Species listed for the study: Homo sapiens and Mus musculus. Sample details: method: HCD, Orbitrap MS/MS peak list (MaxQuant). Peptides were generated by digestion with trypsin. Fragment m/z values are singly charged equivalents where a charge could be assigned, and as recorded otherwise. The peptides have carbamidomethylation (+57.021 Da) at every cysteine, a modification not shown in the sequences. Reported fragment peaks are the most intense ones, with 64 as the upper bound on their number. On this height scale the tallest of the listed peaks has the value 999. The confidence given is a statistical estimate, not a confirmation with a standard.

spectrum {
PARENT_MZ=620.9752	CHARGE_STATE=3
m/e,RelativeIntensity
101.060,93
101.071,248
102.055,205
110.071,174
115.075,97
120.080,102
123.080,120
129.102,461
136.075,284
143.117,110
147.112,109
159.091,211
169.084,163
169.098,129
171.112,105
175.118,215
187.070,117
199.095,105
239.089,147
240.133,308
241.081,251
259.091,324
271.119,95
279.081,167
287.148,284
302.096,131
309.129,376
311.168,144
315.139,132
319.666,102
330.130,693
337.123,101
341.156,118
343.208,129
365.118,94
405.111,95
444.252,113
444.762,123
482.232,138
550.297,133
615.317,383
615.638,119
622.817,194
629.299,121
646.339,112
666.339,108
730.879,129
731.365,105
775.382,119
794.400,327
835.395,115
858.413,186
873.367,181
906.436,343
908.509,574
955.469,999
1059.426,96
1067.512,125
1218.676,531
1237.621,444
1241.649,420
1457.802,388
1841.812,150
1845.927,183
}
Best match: GAVEAAHQAAPGWGAQSPR
ID confidence: 0.90
PTMs: none | Calculated mass: 1859.9027 Da | Precursor mass error: +0.6 ppm | Matched intensity: 26% | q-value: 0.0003 | Source protein: Aldehyde dehydrogenase family 16 member A1 (Aldh16a1, Q571I9) | Protein positions: 568-586 | Order not shown by the fragments: G1-A9, G12-W13, G14-P18
Peak identities: 101.071: a2 | 102.055: imm. E | 110.071: imm. H | 159.091: imm. W | 175.118: y1 | 240.133: AAP internal | 341.156: PGW internal | 615.317: y6 | 835.395: b9 | 858.413: y8 | 906.436: b10 | 955.469: y9